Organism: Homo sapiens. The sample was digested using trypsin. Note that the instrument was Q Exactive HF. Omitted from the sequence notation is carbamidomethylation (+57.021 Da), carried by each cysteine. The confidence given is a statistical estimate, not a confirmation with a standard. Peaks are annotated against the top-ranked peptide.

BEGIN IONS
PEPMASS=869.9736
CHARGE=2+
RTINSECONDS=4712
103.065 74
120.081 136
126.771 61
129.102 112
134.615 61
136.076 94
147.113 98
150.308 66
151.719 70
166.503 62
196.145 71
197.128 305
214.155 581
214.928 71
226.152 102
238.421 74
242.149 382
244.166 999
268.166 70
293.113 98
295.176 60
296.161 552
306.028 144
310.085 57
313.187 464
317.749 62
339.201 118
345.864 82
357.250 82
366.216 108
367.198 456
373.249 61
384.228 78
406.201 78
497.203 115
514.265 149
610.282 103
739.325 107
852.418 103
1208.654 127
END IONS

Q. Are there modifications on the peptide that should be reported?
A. Nope.

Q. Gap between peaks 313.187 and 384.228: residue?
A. Subtraction gives 71.041, which matches the residue mass of alanine (A) (71.037).

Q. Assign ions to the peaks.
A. y(1) +K (147.11) | y(2) +P (244.17) | y(3) +I (357.25) | y(10) (1208.65) | b(2) +QL (242.15) | b(3) +A (313.19) | b(4) +A (384.23) | y(1)-H2O (129.10) | b(3)-H2O (295.18) | b(3)-NH3 (296.16) | b(4)-H2O (366.22) | b(4)-NH3 (367.20) | b(5)-NH3 (514.27) | a(2) (214.16) | internal-YE (293.11) | internal-EGFY (497.20) | F immonium (120.08) | Y immonium (136.08)

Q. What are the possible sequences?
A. QLAAFLEGFYEIIPK
Match probability: 0.99
Close rivals: nothing close

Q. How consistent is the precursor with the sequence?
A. The error is -0.9 ppm relative to the theoretical m/z of 869.9744.